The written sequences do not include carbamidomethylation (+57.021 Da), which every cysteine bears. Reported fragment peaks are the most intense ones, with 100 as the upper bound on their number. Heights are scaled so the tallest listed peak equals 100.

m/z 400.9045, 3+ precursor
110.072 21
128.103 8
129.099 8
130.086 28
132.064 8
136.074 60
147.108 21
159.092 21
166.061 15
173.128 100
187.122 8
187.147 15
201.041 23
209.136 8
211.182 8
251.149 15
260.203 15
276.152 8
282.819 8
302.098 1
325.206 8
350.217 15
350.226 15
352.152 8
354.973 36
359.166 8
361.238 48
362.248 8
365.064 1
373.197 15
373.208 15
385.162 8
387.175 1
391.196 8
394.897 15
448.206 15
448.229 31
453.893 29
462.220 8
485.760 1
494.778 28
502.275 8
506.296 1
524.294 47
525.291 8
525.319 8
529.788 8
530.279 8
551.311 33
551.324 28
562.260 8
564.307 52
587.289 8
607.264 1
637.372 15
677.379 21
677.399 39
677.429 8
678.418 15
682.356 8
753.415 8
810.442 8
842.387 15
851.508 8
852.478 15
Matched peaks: 147.108 (y1 +K), 260.203 (y2 +I), 361.238 (y3 +T), 524.294 (y4 +Y), 637.372 (y5 +I), 851.508 (y7 +VD), 494.778 (y8²⁺ +H), 551.324 (y9²⁺ +I), 350.217 (b3 +VIH), 564.307 (b5 +VD), 677.399 (b6 +I), 129.099 (y1-H2O), 130.086 (y1-NH3), 506.296 (y4-H2O), 485.760 (y8-H2O²⁺), 394.897 (p-H2O³⁺), 251.149 (IH internal), 110.072 (H immonium), 136.074 (Y immonium), 525.291 (y4 M+1)
Proposed sequence: VIHVDIYTIK, probability 99%
PTMs: none; Theoretical neutral mass: 1199.6914 Da; Precursor mass error: +0.2 ppm; Matched intensity: 43%; Cleavages seen: 8 of 9; Neutral mass: 1199.692 Da

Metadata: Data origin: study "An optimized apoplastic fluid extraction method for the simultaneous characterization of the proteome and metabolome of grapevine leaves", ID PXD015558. The biological material was derived from Vitis vinifera. Experimental condition: material: leaf apoplastic fluid; extract: apoplastic proteins, methanol/ammonium acetate precipitated, in-gel trypsin digest. The proteins underwent trypsin digestion. The instrument was TripleTOF 6600.